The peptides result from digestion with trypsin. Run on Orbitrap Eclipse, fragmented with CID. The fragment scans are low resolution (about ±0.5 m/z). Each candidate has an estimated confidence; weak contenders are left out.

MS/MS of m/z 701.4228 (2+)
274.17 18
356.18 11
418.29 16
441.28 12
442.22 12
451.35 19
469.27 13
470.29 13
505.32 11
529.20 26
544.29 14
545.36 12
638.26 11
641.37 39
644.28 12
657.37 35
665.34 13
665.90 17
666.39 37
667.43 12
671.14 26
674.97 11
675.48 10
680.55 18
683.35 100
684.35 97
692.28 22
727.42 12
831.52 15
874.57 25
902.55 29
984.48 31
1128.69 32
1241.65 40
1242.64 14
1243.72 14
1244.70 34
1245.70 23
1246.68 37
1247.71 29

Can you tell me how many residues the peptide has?
It has 11 residues.

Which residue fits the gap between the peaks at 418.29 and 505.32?
The step is 87.03; serine (S) has residue mass 87.03 and matches it.

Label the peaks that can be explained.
{"y2 +VR": 274.17, "y7": 727.42, "y10 +SGL": 984.48, "b1 +(+304.21)-L": 418.29, "b2 +S": 505.32, "b4 +GL": 675.48, "b6 +GV": 831.52, "b7 +A": 902.55, "b9 +PE": 1128.69, "b3-H2O": 544.29, "b4-H2O": 657.37, "a7": 874.57, "precursor-H2O++": 692.28}

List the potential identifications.
#1 (+304.21)-LSGLGVAPEVR (99%)

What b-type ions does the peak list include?
b1, b2, b4, b6, b7 and b9.